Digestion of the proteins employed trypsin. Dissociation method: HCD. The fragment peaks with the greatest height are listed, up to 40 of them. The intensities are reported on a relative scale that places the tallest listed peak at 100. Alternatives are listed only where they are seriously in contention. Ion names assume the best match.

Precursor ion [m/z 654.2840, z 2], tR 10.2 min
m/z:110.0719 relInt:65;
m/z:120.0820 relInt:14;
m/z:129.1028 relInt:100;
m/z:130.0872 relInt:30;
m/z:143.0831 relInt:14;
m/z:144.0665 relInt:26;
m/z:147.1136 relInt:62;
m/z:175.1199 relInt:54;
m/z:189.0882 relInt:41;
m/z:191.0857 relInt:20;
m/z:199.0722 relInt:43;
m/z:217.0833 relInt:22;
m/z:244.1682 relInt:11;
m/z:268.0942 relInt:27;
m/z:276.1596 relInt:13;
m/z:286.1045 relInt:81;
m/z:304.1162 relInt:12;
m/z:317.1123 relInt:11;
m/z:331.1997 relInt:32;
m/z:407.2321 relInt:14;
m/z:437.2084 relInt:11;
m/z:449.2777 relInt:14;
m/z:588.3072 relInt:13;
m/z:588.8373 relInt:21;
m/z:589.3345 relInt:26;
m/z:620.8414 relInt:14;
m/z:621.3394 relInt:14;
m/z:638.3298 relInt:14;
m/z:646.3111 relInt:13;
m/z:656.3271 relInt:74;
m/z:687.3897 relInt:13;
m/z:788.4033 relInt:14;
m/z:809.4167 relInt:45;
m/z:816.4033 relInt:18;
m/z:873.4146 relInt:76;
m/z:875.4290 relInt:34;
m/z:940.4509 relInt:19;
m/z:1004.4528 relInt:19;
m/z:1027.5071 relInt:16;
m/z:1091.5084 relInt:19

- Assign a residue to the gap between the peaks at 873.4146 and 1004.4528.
  The interval measures 131.0382 and matches methionine (M), residue mass 131.0405.

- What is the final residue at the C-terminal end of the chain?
  K, lysine.

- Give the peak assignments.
  y1-H2O 129.10 | b3-H2O 286.10 | y8 873.41 | y1 147.11 | y8-CH4SO 809.42 | b2-H2O 199.07 | a2 189.09 | y1-NH3 130.09 | b2 217.08 | y9 1004.45 | y10 1091.51 | y7 816.40 | y4 449.28 | b3 304.12 | y8²⁺ 437.21

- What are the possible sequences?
  DTSMGGYM(ox)SSKK - 0.99